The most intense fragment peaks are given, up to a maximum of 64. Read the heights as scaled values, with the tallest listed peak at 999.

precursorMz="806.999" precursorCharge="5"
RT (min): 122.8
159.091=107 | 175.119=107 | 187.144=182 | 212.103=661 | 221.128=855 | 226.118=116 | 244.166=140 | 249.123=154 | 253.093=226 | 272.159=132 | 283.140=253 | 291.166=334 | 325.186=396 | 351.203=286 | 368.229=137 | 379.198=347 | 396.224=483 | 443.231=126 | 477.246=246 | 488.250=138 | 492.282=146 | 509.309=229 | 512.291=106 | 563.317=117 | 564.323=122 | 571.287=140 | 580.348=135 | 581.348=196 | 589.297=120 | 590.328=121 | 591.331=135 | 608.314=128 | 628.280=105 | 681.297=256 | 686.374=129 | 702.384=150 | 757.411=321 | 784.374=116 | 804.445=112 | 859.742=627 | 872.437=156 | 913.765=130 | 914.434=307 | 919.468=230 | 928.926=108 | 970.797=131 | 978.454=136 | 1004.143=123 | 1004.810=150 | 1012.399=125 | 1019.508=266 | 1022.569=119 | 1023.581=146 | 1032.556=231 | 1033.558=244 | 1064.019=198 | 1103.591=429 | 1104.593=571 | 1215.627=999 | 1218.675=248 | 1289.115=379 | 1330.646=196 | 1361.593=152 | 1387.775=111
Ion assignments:
175.12 y_1
686.37 y_5
757.41 y_6
872.44 y_7
1019.51 y_8
1215.63 y_10
608.31 y_10^2
1330.65 y_11
928.93 y_16^2
978.45 y_17^2
913.77 y_24^3
1004.14 y_27^3
249.12 b_2
1004.81 b_28^3
221.13 a_2
272.16 TGL internal
325.19 PNL internal
488.25 PNLY internal
589.30 PNLYT internal
702.38 PNLYTL internal
Ranking:
1) TFPNLYTLATGLYPESHGIVGNSMHDPVFDANFHLR, probability 0.90
Chemical formula: C184H268N48O53S
Theoretical neutral mass: 4029.9472 Da
Share of listed intensity explained: 33%
Bond coverage: 12 of 35
From protein: Ectonucleotide pyrophosphatase/phosphodiesterase family member 2 isoform X1 (LOC100380685, A0A1S3M2P8)
Observed mass: 4029.959 Da

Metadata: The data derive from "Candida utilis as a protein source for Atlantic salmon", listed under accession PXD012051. Species of origin: Salmo salar. Sample conditions: material: blood plasma. The peptides come from proteins digested with trypsin. Analysis was carried out on Q Exactive.